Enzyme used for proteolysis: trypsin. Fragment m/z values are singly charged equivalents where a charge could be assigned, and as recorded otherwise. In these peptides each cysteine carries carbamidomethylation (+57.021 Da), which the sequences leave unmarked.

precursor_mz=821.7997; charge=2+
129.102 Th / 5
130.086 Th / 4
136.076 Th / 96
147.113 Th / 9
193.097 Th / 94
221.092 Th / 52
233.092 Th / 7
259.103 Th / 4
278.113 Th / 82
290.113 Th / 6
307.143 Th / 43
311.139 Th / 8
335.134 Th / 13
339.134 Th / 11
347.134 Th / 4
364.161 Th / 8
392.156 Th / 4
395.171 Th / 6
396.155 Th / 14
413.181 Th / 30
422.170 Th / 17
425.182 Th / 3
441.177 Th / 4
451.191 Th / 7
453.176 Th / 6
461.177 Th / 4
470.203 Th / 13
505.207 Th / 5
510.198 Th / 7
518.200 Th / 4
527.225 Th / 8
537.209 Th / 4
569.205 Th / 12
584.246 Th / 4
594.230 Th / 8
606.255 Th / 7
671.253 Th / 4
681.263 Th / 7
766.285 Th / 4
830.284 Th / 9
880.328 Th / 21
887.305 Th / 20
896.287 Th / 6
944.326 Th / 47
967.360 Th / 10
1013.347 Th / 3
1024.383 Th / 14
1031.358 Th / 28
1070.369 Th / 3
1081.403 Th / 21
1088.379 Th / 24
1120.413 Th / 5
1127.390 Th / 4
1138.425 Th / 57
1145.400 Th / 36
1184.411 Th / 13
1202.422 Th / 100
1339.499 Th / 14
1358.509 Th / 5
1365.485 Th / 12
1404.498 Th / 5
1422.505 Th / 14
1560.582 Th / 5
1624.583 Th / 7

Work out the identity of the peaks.
y1+ = 147.113 | y2+ = 307.143 | y3+ = 422.170 | y4+ = 569.205 | y6+ = 830.284 | y7+ = 887.305 | y8+ = 944.326 | y9+ = 1031.358 | y10+ = 1088.379 | y11+ = 1145.400 | y12+ = 1202.422 | y13+ = 1365.485 | y14+ = 1422.505 | b2+ = 221.092 | b3+ = 278.113 | b4+ = 441.177 | y1-H2O+ = 129.102 | y1-NH3+ = 130.086 | y2-NH3+ = 290.113 | y4-CH4SO+ = 505.207 | y5-CH4SO+ = 606.255 | y6-CH4SO+ = 766.285 | y8-CH4SO+ = 880.328 | y9-CH4SO+ = 967.360 | y9-H2O+ = 1013.347 | y10-CH4SO+ = 1024.383 | y10-H2O+ = 1070.369 | y11-CH4SO+ = 1081.403 | y11-H2O+ = 1127.390 | y12-CH4SO+ = 1138.425 | y12-H2O+ = 1184.411 | y14-CH4SO+ = 1358.509 | y14-H2O+ = 1404.498 | b6-H2O+ = 537.209 | b7-H2O+ = 594.230 | b8-H2O+ = 681.263 | a2+ = 193.097 | a4+ = 413.181 | int(GGGS) = 259.103 | int(GYGG) = 335.134 | imm. Y = 136.076

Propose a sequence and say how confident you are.
GYGYGGGSGGCTM[+15.9949]DCK (99%)

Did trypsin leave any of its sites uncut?
Count: 0.

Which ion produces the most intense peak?
m/z 1202.422 is y12+: the last 12 residues (GGGSGGCTMDCK), charge 1+.